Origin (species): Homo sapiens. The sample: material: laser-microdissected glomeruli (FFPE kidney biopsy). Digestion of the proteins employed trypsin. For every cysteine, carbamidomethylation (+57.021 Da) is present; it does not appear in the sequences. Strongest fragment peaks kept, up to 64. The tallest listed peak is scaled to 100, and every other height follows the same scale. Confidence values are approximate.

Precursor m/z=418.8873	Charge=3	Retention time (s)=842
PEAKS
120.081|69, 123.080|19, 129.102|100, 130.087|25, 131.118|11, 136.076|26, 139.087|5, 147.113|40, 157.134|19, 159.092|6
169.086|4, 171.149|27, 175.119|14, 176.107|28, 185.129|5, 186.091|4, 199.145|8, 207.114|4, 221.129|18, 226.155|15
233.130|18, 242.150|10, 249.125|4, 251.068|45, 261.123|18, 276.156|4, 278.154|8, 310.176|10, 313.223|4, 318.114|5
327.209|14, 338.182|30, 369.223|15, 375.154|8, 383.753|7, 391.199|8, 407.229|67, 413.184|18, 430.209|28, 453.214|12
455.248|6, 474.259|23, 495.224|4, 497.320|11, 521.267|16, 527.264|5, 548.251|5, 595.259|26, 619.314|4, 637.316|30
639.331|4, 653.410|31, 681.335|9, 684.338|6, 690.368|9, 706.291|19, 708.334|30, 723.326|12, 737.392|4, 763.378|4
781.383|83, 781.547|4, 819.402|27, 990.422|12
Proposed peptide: FTPKPYTSSAR (99%)
Explained intensity: 22% | Bond coverage: 6 of 10 | Protein: Tight junction protein 1 (TJP1, Q07157) | Protein positions: 1527-1537
Labelled peaks: 175.12 -> y1+, 521.27 -> y5+, 684.34 -> y6+, 781.38 -> y7+, 391.20 -> y7++, 455.25 -> y8++, 249.13 -> b2+, 763.38 -> y7-H2O+, 221.13 -> a2+, 120.08 -> immonium F, 136.08 -> immonium Y